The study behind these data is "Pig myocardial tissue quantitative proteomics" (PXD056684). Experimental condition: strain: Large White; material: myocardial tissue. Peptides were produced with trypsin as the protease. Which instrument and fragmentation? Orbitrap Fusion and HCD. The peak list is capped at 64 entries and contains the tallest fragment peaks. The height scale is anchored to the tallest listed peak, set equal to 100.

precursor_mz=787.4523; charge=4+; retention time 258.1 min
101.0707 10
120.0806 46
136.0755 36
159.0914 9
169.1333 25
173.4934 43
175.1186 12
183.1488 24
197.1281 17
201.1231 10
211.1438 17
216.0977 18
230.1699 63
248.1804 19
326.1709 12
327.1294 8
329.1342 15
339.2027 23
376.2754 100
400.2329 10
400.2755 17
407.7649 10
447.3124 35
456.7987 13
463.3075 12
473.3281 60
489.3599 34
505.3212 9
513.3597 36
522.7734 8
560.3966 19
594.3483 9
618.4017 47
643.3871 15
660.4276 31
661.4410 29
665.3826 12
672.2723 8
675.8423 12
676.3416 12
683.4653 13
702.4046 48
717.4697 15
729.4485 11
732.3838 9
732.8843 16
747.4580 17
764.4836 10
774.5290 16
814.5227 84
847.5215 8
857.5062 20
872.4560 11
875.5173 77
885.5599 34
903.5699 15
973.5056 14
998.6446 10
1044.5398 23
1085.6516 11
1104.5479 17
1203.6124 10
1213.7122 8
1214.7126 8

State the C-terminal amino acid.
Lysine (K).

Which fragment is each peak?
376.2754 y1; 814.5227 y5; 875.5173 b6; 230.1699 cleaved tag; 618.4017 y3; 120.0806 imm. F; 513.3597 b3; 136.0755 imm. Y; 489.3599 y2; 885.5599 y6; 660.4276 b4; 169.1333 internal-PV-28; 183.1488 internal-PL-28; 339.2027 internal-QPL; 857.5062 b6-18; 216.0977 internal-SQ; 400.2755 b2; 197.1281 internal-PV; 211.1438 internal-PL; 747.4580 b5; 717.4697 y4; 326.1709 internal-PVE; 729.4485 b5-18; 1085.6516 b8; 998.6446 y7; 101.0707 imm. Q; 407.7649 y5^2; 1214.7126 b9 M+1; 1213.7122 b9; 847.5215 a6

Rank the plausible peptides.
[TMT6plex]-GILFSQPLQITNTQQSYIAPVELK[TMT6plex]
Match confidence: 0.99
Looks chimeric with: [TMT6plex]-MLLDPMGGIVMTNDGNAILR, charge 3, m/z 787.41; its peaks: 175.1186 y1; 643.3871 y6; 702.4046 b4; 872.4560 y8; 973.5056 y9; 1044.5398 b8; 1104.5479 y10; 1203.6124 y11